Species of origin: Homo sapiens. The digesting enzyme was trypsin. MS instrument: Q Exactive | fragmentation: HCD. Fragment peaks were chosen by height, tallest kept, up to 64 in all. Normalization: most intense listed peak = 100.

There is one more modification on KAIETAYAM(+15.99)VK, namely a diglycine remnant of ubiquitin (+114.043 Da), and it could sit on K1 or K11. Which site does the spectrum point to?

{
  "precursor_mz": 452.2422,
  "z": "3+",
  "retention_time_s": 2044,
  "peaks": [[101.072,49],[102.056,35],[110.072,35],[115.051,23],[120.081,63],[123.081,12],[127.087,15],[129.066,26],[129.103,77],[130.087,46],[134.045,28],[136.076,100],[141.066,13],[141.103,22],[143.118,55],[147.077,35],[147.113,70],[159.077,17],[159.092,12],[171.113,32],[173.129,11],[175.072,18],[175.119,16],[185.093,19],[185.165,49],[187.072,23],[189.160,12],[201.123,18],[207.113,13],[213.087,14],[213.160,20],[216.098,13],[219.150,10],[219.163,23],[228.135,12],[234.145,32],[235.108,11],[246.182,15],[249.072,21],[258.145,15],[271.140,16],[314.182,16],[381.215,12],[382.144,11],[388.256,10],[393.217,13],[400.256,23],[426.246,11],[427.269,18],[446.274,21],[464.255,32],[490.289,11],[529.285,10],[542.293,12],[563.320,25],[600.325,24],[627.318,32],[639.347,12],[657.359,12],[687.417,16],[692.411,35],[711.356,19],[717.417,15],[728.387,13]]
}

The location is K1: K(+114.04)AIETAYAM(+15.99)VK. Ion(s) y1 at 147.113, y4 at 464.255 and y5 at 627.318: match for K1, no match for K11.

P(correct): 0.99
Identified fragments: 147.11 (y1), 246.18 (y2), 393.22 (y3), 464.26 (y4), 627.32 (y5), 314.18 (b2), 427.27 (b3), 657.36 (b5), 129.10 (y1-18), 130.09 (y1-17), 400.26 (y4-64), 563.32 (y5-64), 639.35 (b5-18), 382.14 (internal YAM(+15.99)), 102.06 (imm E), 136.08 (imm Y)